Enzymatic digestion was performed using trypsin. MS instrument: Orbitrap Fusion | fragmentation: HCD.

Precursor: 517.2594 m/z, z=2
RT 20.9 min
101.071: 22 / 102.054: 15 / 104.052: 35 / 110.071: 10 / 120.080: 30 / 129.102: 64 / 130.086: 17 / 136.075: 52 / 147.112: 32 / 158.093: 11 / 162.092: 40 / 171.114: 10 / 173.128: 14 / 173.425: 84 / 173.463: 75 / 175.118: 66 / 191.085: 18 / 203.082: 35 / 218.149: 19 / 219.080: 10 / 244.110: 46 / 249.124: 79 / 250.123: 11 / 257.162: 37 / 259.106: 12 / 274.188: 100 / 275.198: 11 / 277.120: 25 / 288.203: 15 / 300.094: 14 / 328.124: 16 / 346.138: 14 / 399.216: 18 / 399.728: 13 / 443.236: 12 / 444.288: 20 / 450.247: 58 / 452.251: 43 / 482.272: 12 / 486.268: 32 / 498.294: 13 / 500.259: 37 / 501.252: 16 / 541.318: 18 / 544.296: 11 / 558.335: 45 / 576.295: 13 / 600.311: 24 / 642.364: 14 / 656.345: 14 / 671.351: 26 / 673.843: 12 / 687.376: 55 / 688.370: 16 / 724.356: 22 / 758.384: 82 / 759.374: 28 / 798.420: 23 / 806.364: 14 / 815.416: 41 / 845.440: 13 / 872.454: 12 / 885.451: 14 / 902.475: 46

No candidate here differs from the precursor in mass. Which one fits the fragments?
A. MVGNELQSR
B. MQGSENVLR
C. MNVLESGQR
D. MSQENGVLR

Candidate D. Matched b and y ion counts: 2 for A, 3 for B, 2 for C and 7 for D.

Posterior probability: 99%
Fragment ions:
m/z 175.118: y1
m/z 687.376: y6
m/z 902.475: y8
m/z 558.335: y5
m/z 104.052: Imm-M
m/z 798.420: y7-NH3
m/z 101.071: Imm-Q
m/z 444.288: y4
m/z 399.216: y7-H2O^2+
m/z 191.085: a2
m/z 102.054: Imm-E
m/z 288.203: y2
m/z 885.451: y8-NH3
m/z 158.093: y1-NH3
m/z 219.080: b2